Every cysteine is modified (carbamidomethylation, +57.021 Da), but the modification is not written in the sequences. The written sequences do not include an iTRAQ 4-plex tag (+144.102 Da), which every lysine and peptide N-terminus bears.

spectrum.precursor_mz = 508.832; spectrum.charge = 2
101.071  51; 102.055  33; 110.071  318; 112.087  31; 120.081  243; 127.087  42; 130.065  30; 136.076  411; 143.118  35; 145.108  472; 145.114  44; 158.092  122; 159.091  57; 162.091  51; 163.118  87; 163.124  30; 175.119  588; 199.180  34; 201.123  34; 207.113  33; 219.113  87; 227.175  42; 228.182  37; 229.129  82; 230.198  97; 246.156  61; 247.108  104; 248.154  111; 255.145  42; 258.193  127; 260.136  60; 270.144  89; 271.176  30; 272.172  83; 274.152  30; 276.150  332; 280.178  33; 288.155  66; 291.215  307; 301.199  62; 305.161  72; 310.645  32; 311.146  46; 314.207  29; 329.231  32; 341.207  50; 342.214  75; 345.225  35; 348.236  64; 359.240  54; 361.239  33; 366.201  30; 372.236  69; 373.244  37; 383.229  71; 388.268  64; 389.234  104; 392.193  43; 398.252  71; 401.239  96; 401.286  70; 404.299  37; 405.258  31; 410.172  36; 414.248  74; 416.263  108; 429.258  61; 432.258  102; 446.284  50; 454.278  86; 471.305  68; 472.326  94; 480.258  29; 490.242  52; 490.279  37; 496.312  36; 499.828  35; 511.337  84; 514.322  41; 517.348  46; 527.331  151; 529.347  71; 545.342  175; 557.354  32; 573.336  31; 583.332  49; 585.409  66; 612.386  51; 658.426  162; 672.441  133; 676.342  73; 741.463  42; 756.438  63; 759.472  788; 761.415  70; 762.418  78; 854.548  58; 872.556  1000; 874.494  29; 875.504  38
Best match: LSSIILAR (secure, 99%)
Molecular formula: C43[13C]3H85N12[15N]O12
Calculated monoisotopic mass: 1015.6512 Da
Explained intensity: 39%
Observed mass: 1015.649 Da
Order taken from the database: none
Fragment matches:
immonium R-NH3: 112.09
intact tag: 145.11
y1-NH3: 158.09
y1: 175.12
y2-NH3: 229.13
a1: 230.20
y2: 246.16
b1: 258.19
internal SSI-H2O: 270.14
internal SSI: 288.16
internal SII: 314.21
y3-NH3: 342.21
b2: 345.23
y3: 359.24
internal SSII: 401.24
b3-H2O: 414.25
b3: 432.26
y4: 472.33
p-H2O(2+): 499.83
a4: 517.35
b4-H2O: 527.33
b4: 545.34
y5: 585.41
b5: 658.43
y6: 672.44
y7-H2O: 741.46
y7: 759.47

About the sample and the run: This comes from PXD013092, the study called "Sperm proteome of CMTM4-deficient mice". Origin (species): Mus musculus. Sample conditions: material: sperm; itraq mix: Cmtm4 knockout and wild type. The peptides come from proteins digested with trypsin. Mass spectrometer used: Q Exactive.